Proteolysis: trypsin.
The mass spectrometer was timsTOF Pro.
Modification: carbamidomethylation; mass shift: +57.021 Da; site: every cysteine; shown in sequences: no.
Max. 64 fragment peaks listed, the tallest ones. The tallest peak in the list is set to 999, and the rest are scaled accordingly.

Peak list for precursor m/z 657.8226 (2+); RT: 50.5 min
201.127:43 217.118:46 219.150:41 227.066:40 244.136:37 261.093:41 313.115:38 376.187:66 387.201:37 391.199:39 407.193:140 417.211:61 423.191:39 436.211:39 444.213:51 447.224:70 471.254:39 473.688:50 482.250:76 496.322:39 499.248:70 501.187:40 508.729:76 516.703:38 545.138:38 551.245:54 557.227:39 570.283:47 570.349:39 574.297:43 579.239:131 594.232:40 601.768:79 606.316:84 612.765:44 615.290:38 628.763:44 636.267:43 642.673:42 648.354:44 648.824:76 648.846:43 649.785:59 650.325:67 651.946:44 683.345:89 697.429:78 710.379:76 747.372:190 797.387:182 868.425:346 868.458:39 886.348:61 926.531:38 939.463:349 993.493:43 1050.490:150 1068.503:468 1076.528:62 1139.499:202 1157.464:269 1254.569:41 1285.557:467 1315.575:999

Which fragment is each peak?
{"407.193": "y3", "683.345": "y5", "797.387": "y6", "868.425": "y7", "939.463": "y8", "1068.503": "y9", "376.187": "b3", "447.224": "b4", "1050.490": "y9-H2O", "219.150": "a2", "648.824": "parent-H2O++", "391.199": "internal NIY"}

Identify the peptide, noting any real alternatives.
FVEAANIYMEK - 99%

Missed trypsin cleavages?
There are none.

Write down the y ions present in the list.
y3, y5, y6, y7, y8 and y9.

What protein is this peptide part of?
Apolipoprotein B (apobb.1, A0A8C9X489, Sander lucioperca), residues 1186 to 1196.

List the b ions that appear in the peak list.
b3 and b4.